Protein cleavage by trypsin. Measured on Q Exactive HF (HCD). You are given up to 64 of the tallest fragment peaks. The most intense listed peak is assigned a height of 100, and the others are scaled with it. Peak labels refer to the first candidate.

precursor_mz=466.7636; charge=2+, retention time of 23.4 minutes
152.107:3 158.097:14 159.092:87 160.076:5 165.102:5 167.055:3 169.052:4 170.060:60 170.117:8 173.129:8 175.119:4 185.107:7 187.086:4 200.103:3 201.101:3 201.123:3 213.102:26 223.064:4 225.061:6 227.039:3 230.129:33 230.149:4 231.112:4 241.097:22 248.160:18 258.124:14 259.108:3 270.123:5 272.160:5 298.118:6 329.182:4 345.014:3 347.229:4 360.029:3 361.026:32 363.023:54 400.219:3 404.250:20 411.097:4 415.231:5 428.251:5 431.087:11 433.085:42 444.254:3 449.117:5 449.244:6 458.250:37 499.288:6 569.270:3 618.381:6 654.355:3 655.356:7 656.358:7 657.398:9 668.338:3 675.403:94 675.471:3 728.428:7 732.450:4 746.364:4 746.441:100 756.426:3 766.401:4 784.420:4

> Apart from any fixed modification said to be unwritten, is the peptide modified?
Yes. Mods: hydroxyisobutyrylation on K4.

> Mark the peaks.
imm. W: 159.092
int. VT-CO: 173.129
int. VT: 201.123
a2: 230.129
y2-H2O: 230.149
y2: 248.160
b2: 258.124
int. GK[+86.0368]: 272.160
int. GK[+86.0368]G: 329.182
y3: 347.229
int. AGK[+86.0368]G: 400.219
y4: 404.250
int. GK[+86.0368]GV: 428.251
parent-NH3++: 458.250
b5-NH3: 569.270
y5: 618.381
y6-H2O: 657.398
b6-NH3: 668.338
y6: 675.403
y7-H2O: 728.428
y7: 746.441

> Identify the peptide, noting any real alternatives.
WAGK[+86.0368]GVTK (confidence 90%)

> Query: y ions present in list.
y2, y3, y4, y5, y6 and y7.

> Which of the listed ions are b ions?
b2.

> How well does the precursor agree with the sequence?
Expected m/z 466.7636; deviation -0.1 ppm.

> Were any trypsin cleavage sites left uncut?
None present.